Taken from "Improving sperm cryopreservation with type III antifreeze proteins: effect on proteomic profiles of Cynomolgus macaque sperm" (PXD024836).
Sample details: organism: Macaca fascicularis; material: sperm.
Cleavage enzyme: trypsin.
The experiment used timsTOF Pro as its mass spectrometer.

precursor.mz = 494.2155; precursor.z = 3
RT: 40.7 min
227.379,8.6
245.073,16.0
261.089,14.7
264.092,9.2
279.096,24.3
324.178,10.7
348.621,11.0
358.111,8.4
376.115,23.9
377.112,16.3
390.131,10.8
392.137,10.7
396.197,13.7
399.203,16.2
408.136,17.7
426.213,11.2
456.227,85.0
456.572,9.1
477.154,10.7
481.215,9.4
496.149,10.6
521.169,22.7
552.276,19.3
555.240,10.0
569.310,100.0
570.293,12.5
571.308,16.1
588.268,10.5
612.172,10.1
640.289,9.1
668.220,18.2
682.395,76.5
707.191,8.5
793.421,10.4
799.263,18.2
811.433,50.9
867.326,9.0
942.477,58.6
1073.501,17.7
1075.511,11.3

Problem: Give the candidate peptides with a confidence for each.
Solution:
1) YDEMMELLGSHR 0.99

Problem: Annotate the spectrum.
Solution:
| m/z | ion |
|---|---|
| 245.073 | internal DE |
| 261.089 | b2-H2O |
| 279.096 | b2 |
| 376.115 | internal DEM |
| 390.131 | b3-H2O |
| 399.203 | y3 |
| 408.136 | b3 |
| 456.227 | y4 |
| 521.169 | b4-H2O |
| 552.276 | y5-NH3 |
| 569.310 | y5 |
| 682.395 | y6 |
| 793.421 | y7-H2O |
| 799.263 | b6 |
| 811.433 | y7 |
| 942.477 | y8 |
| 1073.501 | y9 |

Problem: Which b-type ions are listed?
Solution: b2, b3 and b6.

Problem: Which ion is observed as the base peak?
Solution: Peak at m/z 569.310, assigned y5: the last 5 residues (LGSHR), charge 1+.

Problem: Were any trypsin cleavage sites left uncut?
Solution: Count: 0.

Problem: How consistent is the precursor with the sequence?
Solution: theoretical_mz=494.2235; error=-16.2 ppm.